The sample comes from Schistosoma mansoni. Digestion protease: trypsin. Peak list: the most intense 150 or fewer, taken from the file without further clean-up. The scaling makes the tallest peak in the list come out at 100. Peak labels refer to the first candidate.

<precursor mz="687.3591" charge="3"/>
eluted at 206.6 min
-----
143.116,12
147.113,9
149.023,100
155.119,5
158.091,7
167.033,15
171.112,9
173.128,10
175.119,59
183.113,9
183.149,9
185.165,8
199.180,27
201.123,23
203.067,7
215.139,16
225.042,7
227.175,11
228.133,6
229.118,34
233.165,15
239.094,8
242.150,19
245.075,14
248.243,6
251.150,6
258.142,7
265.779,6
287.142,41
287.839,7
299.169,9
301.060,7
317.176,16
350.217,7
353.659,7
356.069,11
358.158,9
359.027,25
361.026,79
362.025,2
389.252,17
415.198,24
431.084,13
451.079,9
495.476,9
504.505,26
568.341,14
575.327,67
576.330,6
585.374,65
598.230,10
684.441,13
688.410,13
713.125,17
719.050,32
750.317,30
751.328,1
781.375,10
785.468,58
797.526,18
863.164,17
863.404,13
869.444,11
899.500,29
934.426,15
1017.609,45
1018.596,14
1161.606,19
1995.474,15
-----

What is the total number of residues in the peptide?
It has 17 residues.

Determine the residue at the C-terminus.
Residue: arginine (R).

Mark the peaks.
y1: 175.119
y3: 389.252
y4: 575.327
y6: 785.468
y7: 899.500
y9: 1161.606
b2: 229.118
b3: 358.158
y1-NH3: 158.091
a2: 201.123
y4 13C: 576.330

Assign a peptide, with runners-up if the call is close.
1. LDEISDLLFDNPIWITR, probability 0.99

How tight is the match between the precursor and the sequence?
Error in ppm: -3.5 (calculated m/z 687.3615).

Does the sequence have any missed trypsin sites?
No missed cleavages.

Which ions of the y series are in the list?
y1, y3, y4, y6, y7 and y9.